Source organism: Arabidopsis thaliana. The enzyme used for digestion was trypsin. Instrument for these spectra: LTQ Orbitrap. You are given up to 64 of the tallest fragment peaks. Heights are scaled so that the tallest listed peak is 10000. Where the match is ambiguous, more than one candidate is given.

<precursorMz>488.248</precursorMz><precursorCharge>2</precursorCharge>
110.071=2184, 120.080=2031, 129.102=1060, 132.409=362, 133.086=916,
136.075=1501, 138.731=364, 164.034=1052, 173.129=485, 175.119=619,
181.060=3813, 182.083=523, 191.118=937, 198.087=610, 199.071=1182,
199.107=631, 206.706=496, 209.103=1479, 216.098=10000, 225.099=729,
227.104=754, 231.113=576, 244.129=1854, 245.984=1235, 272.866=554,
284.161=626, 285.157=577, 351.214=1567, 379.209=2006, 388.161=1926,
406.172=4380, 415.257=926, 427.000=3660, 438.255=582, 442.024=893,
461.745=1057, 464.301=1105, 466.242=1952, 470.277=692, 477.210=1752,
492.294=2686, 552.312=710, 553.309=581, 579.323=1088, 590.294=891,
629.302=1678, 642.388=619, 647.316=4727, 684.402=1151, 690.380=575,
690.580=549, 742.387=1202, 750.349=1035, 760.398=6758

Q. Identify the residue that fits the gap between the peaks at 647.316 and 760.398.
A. The spacing of 113.082 matches leucine or isoleucine (L/I), whose residue mass is 113.084.

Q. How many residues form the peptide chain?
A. The peptide has 9 residues.

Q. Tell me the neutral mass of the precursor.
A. Take the m/z, subtract 1.00728, multiply what remains by 2, and you get 974.481 Da.

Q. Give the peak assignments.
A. 182.083 = y(1) +Y, 406.172 = y(3) +HS, 477.210 = y(4) +A, 590.294 = y(5) +L, 647.316 = y(6) +G, 760.398 = y(7) +L, 216.098 = b(2) +SQ, 388.161 = y(3)-H2O, 629.302 = y(6)-H2O, 742.387 = y(7)-H2O, 198.087 = b(2)-H2O, 199.071 = b(2)-NH3, 552.312 = b(6)-H2O, 209.103 = int AH, 225.099 = int HS, 379.209 = int GLAH, 110.071 = Imm-H, 136.075 = Imm-Y

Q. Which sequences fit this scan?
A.
* SQLGLAHSY (secure)

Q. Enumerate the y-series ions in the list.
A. y1, y3, y4, y5, y6 and y7.